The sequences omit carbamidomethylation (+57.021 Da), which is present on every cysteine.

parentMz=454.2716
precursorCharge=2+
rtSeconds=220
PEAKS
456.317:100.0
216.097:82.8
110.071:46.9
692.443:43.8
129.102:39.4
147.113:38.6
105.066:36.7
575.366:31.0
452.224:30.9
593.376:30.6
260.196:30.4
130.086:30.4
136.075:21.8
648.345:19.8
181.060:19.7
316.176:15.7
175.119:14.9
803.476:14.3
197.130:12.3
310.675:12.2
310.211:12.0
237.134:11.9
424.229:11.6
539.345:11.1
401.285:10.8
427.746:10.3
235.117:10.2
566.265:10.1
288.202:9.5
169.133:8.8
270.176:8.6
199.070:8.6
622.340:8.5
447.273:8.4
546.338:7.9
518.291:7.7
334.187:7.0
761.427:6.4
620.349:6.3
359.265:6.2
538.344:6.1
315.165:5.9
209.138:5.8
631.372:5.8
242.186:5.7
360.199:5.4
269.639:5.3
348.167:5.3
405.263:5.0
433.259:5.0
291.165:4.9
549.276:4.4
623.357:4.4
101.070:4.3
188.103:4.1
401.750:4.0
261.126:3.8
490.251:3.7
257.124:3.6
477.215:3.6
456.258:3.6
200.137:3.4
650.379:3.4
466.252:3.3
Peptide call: SQVHPVLK, 0.99
Modified residues: none; Elemental formula: C41H70N12O11; Bonds covered: 6 of 7; Measured neutral mass: 906.529 Da; Order taken from the database: S1-Q2
Fragment annotation: 456.317: y4, 216.097: b2, 110.071: immonium H, 692.443: y6, 129.102: y1-H2O, 147.113: y1, 452.224: b4, 593.376: y5, 260.196: y2, 130.086: y1-NH3, 648.345: b6, 803.476: y7-NH3, 197.130: int(PV), 310.211: int(PVL), 237.134: int(VH), 424.229: a4, 235.117: int(HP), 169.133: int(PV-CO), 199.070: b2-NH3, 447.273: int(HPVL), 334.187: int(VHP), 761.427: b7, 620.349: a6, 359.265: y3, 315.165: b3, 209.138: int(VH-CO), 242.186: y2-H2O, 549.276: b5, 101.070: immonium Q, 188.103: a2

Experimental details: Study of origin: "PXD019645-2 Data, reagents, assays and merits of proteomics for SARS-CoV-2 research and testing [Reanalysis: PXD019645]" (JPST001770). Digestion of the proteins employed trypsin. For these measurements the instrument was Orbitrap Fusion Lumos.